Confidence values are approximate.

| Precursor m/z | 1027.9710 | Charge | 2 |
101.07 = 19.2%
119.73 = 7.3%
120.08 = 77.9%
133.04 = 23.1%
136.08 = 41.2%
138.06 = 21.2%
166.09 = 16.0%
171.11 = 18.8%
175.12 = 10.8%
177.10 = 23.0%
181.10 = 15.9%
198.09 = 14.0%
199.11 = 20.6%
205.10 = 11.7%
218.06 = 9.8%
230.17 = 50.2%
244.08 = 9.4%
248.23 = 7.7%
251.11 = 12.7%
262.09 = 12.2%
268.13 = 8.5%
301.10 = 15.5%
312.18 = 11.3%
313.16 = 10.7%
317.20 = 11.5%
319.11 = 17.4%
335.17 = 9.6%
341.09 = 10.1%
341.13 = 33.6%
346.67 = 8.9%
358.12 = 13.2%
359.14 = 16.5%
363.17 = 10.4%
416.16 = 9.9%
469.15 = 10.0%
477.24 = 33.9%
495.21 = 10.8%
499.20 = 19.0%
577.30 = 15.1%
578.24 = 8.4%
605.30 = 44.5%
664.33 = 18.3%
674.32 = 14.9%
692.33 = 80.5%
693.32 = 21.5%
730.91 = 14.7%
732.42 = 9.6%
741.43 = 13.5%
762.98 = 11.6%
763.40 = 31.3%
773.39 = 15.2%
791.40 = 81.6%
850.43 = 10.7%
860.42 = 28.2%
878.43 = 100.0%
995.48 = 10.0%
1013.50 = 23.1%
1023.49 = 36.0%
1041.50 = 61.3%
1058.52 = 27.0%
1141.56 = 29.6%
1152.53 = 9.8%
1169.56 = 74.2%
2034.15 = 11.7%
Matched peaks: 101.07 = Imm-Q, 120.08 = Imm-F, 133.04 = Imm-C(cam), 136.08 = Imm-Y, 166.09 = y1, 171.11 = internal PT-CO, 177.10 = internal GF-CO, 181.10 = internal PT-H2O, 199.11 = internal PT, 205.10 = internal GF, 218.06 = internal C(cam)G, 230.17 = intact tag, 244.08 = internal TC(cam)-H2O, 251.11 = internal SY, 262.09 = internal TC(cam), 301.10 = internal TC(cam)G-H2O, 313.16 = y2, 317.20 = b1, 319.11 = internal TC(cam)G, 341.13 = internal PTC(cam)-H2O, 359.14 = internal PTC(cam), 363.17 = internal GTGF, 416.16 = internal PTC(cam)G, 477.24 = b2, 577.30 = a3, 605.30 = b3, 664.33 = a4, 674.32 = b4-H2O, 692.33 = b4, 763.40 = a5, 773.39 = b5-H2O, 791.40 = b5, 850.43 = a6, 860.42 = b6-H2O, 878.43 = b6, 1013.50 = a7, 1023.49 = b7-H2O, 1041.50 = b7, 1141.56 = a8, 1152.53 = b8-NH3, 1169.56 = b8
Best match: (tmt)-SC(cam)QSVSYQPTC(cam)GTGFF 99%
Formula: C86[13C]4H132N21[15N]O29S2
Intensity explained: 80%
Protein: Keratin-associated protein 14 (Krtap14, O08640)
Precursor neutral mass: 2053.927 Da

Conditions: Conditions of this sample: organism: Mus musculus; material: skin; treatment: vehicle (propylene glycol, ethanol, water); time: 1 week; fraction: 4. Protein digestion was performed with trypsin. Precursors were fragmented using HCD; instrument: Q Exactive.